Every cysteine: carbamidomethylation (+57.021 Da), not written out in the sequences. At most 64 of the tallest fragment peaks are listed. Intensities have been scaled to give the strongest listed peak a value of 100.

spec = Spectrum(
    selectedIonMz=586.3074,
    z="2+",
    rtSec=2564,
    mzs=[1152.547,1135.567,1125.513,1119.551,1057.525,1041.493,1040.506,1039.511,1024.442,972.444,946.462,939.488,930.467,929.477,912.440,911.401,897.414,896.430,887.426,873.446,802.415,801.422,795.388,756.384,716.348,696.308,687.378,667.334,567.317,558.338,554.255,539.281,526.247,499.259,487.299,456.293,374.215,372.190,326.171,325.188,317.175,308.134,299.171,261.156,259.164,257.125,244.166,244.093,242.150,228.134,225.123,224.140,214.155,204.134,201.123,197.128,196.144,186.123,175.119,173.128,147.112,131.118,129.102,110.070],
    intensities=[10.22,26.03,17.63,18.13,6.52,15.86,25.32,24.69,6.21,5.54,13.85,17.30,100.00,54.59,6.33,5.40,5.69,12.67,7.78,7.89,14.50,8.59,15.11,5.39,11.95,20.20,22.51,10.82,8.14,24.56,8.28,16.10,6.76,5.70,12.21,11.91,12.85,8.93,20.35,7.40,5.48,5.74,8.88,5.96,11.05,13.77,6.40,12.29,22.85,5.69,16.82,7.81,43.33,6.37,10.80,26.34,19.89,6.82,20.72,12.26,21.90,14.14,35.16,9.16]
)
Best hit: IQGAN[Deamidated]EAIAQR (probable)
Modifications: deamidation on N5
Intensity explained: 39%
Cleavages seen: 8 of 10
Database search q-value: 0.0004
Order not fixed by the main ion series: I1-Q2, A9-Q10
Peaks accounted for: [(175.119, "y1"), (214.155, "a2"), (224.140, "b2-H2O"), (225.123, "b2-NH3"), (242.150, "b2"), (244.093, "int(GAN[Deamidated])"), (257.125, "int(QGA)"), (299.171, "b3"), (374.215, "y3"), (487.299, "y4"), (558.338, "y5"), (687.378, "y6"), (802.415, "y7"), (873.446, "y8"), (930.467, "y9"), (1040.506, "y10-H2O"), (1041.493, "y10-NH3")]

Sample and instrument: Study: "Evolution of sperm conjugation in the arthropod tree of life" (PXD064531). Experimental condition: organism: Cuerna striata; material: spermatostyles (pooled from several males); extract: SDS-PAGE gel slice, in-gel tryptic digest; fraction: gel slice 2. The proteins had been digested by trypsin. Note that the instrument was Orbitrap Fusion Lumos.